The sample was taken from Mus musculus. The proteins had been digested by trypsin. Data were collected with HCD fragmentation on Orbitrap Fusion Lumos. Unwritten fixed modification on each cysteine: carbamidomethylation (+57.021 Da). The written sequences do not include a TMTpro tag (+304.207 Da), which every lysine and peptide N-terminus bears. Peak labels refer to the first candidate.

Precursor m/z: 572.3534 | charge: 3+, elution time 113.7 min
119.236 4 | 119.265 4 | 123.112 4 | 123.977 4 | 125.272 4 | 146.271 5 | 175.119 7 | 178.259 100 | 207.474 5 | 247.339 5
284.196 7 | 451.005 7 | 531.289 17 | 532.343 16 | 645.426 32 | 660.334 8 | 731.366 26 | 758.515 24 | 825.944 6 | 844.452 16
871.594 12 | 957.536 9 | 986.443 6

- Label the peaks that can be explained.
  y1+	175.119
y5+	531.289
b2+	532.343
b3+	645.426
y6+	660.334
y7+	731.366
b4+	758.515
y8+	844.452
b5+	871.594
y9+	957.536

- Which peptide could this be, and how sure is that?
  LNIIIIAEGAIDR [confident, 99%]

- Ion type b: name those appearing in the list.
  b2, b3, b4 and b5.

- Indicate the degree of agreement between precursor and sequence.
  The theoretical value, m/z 572.3511, yields a relative error of +4.1 ppm.